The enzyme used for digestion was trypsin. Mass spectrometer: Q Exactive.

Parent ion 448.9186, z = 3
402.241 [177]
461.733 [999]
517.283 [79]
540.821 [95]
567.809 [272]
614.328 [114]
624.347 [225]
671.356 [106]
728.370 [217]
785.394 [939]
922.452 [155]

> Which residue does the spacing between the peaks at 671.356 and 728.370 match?
Gap 57.014: glycine (G), residue mass 57.021.

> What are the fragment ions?
402.241 y3 +INR
614.328 y5 +PD
671.356 y6 +G
728.370 y7 +G
785.394 y8 +G
922.452 y9 +H
461.733 y9(2+)
567.809 y11(2+) +LV
624.347 y12(2+) +I

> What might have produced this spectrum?
PILVHGGGPDINR
Assignment confidence: 99%
Other contenders: none close

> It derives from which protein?
Acetylglutamate kinase, chloroplastic (NAGK, Q9SCL7), residues 120 to 132; the same sequence is also encoded elsewhere (other genes: 2).

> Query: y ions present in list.
y3, y5, y6, y7, y8, y9, y11 and y12.